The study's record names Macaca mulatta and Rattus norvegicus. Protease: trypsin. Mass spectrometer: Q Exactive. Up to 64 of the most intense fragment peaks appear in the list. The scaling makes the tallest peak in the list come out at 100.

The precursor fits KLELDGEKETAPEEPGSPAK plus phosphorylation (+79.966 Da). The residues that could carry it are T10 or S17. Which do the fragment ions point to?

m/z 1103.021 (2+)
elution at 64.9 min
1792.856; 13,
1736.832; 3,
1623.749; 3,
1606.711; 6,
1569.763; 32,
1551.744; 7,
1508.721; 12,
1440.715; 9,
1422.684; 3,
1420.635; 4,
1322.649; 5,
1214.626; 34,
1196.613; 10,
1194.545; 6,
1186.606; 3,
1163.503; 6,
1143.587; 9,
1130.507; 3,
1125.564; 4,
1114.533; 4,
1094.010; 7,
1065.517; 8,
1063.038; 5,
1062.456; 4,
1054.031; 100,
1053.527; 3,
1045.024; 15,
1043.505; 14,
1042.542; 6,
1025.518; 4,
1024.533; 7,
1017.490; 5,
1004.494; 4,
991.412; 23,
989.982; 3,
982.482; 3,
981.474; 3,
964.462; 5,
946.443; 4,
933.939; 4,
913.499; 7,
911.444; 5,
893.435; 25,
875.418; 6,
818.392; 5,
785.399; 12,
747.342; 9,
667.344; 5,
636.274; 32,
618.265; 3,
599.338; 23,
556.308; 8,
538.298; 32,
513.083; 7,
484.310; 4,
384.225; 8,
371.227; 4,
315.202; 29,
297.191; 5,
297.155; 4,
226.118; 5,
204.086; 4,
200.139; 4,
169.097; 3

There is a fit between y6 at 636.274, b11 at 1214.626 and b14 at 1569.763 and S17, and none between y6 at 636.274, b11 at 1214.626 and b14 at 1569.763 and T10. The location is S17: KLELDGEKETAPEEPGS[Phospho]PAK.

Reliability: high
Labelled peaks:
169.097	int(AP)
200.139	y2-H2O
297.191	y3-H2O
315.202	y3
371.227	b3
384.225	y4-H3PO4
484.310	b4
538.298	y6-H3PO4
599.338	b5
618.265	y6-H2O
636.274	y6
667.344	y7-H3PO4
785.399	b7
893.435	y9-H3PO4
913.499	b8
964.462	y10-H3PO4
989.982	y19-H3PO4^2
991.412	y9
1024.533	b9-H2O
1025.518	b9-NH3
1042.542	b9
1054.031	prec-H3PO4^2
1062.456	y10
1065.517	y11-H3PO4
1094.010	prec-H2O^2
1125.564	b10-H2O
1143.587	b10
1163.503	y11
1196.613	b11-H2O
1214.626	b11
1322.649	y13-H3PO4
1420.635	y13
1440.715	b13
1508.721	y15-H3PO4
1551.744	b14-H2O
1569.763	b14
1606.711	y15
1623.749	y16-H3PO4
1736.832	y17-H3PO4
1792.856	b17-H3PO4